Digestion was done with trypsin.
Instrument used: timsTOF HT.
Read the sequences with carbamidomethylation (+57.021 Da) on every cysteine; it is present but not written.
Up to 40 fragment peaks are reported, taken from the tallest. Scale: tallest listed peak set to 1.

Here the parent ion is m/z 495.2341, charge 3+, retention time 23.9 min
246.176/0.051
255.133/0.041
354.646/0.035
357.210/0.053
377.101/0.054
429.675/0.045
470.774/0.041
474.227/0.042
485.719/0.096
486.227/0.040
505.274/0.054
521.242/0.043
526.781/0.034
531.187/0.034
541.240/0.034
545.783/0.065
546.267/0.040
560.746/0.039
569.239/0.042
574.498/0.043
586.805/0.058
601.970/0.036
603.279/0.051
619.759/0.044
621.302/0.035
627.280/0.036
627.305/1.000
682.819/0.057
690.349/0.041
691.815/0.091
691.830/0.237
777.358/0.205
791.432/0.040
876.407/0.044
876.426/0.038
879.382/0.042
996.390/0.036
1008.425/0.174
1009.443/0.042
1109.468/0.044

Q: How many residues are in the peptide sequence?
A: Length: 12 residues.

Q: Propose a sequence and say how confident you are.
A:
#1 TEYERDDSIEVK [99%]

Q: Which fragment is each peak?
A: y3-H2O (357.210); y9++ (545.783); b10++ (619.759); y10++ (627.305); y11-H2O++ (682.819); y11++ (691.830); b8 (996.390); b9 (1109.468)